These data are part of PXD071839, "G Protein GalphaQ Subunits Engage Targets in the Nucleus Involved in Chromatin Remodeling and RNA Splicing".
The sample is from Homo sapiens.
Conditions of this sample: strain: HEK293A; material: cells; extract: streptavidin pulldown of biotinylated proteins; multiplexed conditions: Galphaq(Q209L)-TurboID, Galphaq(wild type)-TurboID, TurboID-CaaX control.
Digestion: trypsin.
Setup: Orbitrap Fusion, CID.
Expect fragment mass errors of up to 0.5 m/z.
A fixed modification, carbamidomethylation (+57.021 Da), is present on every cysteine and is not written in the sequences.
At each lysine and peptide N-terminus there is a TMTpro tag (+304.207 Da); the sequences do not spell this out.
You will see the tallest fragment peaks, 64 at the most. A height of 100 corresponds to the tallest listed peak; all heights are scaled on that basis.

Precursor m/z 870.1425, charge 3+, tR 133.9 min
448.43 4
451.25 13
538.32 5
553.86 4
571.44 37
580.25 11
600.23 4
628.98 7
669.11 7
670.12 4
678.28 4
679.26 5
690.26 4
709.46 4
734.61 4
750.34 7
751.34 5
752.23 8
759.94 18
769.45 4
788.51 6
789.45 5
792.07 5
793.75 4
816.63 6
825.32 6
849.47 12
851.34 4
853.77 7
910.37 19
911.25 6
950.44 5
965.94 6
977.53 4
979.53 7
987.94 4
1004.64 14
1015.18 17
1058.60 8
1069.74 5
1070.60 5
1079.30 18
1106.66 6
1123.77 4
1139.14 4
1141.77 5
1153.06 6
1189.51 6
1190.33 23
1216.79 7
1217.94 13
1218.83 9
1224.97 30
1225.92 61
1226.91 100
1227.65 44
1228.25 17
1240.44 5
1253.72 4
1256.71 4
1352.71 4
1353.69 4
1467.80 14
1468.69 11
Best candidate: GMGEAVQEFVDKEEK [confident]
Mods: only the fixed ones | Elemental formula: C96[13C]21H189N21[15N]6O36S | Monoisotopic mass: 2607.4036 Da | Precursor mass error: +0.8 ppm | Intensity explained: 29% | Bonds covered: 12 of 14 | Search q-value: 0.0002 | Protein: Double-strand break repair protein MRE11 (MRE11, P49959) | Organism: Homo sapiens | Observed mass: 2607.406 Da | Order taken from the database: G1-M2, G3-E4
Fragment annotation: 571.44 is y4^2, 1079.30 is b14^2, 1015.18 is b13^2, 1467.80 is b11, 451.25 is y1, 849.47 is b6, 580.25 is y2, 1468.69 is b11 M+1, 1058.60 is y13^2, 750.34 is b5, 1106.66 is b8, 816.63 is y8^2, 950.44 is b12^2, 1141.77 is y4, 679.26 is b4, 709.46 is y3, 1253.72 is b9, 1256.71 is y5, 977.53 is b7, 1352.71 is b10, 1353.69 is b10 M+1, 553.86 is b8^2